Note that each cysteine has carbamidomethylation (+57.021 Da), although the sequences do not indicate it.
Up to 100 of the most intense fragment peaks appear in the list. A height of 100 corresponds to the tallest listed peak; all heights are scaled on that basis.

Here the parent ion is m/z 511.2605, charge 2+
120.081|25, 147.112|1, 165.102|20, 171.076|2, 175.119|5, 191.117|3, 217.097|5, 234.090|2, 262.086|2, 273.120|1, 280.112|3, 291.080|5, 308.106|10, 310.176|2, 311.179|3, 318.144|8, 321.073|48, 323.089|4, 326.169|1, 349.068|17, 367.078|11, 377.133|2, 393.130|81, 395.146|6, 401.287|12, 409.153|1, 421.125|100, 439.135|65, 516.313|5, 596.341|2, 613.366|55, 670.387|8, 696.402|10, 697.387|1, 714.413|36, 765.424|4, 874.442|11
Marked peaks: y1 175.119; y3 401.287; y4 516.313; y5 613.366; y6 714.413; y7 874.442; b2 308.106; b3 409.153; y5-17 596.341; y6-18 696.402; y6-17 697.387; a2 280.112; internal PDL 326.169; Imm-F 120.081
Ranked matches:
- FCTPDLLR - high
Chemical formula: C45H72N12O13S
Explained intensity: 31%
Bond coverage: 6 of 7
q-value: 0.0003
Precursor neutral mass: 1020.506 Da

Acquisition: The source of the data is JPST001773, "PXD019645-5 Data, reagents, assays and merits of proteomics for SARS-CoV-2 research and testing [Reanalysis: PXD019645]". Digestion: trypsin. The mass spectrometer was Orbitrap Fusion Lumos.